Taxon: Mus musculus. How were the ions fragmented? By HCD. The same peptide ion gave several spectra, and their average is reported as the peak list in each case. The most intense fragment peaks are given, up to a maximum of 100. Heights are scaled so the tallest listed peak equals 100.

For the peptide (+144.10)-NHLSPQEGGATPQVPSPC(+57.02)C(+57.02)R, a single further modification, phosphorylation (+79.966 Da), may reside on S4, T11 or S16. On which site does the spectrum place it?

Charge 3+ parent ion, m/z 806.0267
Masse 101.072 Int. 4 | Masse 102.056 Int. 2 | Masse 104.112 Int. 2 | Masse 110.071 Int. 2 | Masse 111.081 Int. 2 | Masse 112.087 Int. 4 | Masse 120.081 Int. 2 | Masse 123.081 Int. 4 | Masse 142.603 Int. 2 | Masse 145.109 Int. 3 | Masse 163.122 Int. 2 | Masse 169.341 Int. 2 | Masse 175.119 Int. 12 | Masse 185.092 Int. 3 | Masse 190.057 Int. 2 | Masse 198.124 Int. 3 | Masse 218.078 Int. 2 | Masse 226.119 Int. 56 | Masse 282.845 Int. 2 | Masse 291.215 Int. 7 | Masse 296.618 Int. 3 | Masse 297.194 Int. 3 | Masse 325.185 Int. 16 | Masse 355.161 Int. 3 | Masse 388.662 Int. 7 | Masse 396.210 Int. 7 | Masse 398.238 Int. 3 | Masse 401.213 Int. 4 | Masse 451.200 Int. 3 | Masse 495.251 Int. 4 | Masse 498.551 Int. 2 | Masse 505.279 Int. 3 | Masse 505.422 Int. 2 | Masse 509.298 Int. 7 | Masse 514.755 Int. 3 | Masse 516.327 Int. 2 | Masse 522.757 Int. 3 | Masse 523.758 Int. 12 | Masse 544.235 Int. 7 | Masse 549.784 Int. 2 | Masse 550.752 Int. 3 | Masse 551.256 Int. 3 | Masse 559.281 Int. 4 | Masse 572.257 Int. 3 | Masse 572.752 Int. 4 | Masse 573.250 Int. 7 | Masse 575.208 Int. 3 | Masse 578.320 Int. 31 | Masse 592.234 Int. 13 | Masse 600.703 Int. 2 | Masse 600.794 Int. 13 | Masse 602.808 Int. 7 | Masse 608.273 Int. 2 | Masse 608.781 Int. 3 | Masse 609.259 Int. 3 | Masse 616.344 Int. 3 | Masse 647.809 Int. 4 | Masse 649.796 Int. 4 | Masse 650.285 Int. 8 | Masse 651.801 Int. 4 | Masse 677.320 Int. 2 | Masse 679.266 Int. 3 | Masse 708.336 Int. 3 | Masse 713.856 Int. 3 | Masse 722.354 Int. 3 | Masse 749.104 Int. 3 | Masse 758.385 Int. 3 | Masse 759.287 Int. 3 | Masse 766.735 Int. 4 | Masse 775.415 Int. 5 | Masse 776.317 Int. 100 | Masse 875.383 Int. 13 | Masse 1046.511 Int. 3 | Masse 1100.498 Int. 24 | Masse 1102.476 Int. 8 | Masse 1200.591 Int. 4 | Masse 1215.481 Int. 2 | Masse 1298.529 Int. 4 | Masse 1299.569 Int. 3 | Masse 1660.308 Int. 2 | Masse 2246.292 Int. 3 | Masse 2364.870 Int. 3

Take b6²⁺ at 451.200, b8²⁺ at 544.235 and b9²⁺ at 572.752: this evidence fits S4 and not T11. The ion evidence from y6 at 776.317, y7 at 875.383 and y9 at 1100.498 matches a modified S4 and not a modification on S16. (+144.10)-NHLS(+79.97)PQEGGATPQVPSPC(+57.02)C(+57.02)R, modified at S4.

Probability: 0.99
Marked peaks: 776.317 [y6], 226.119 [internal PQ], 578.320 [b4-H3PO4], 1100.498 [y9], 325.185 [internal PQV], 875.383 [y7], 592.234 [y4], 175.119 [y1], 523.758 [b9-H3PO4²⁺], 650.285 [b11-NH3²⁺], 509.298 [b3], 544.235 [b8²⁺], 388.662 [y6²⁺], 396.210 [b2], 572.752 [b9²⁺], 495.251 [b8-H3PO4²⁺], 101.072 [imm Q], 112.087 [imm R-NH3], 559.281 [b10-H3PO4²⁺], 649.796 [b11-H2O²⁺], 145.109 [cleaved tag], 759.287 [y6-NH3], 355.161 [internal PQE], 551.256 [y9²⁺ M+1], 722.354 [b13-H3PO4²⁺], 679.266 [y5], 550.752 [y9²⁺], 451.200 [b6²⁺], 198.124 [internal PQ-CO], 1299.569 [b11-NH3], 575.208 [y4-NH3], 185.092 [internal PS], 1046.511 [b9-H3PO4], 608.781 [b10²⁺ M+1], 296.618 [y4²⁺], 110.071 [imm H], 608.273 [b10²⁺], 102.056 [imm E]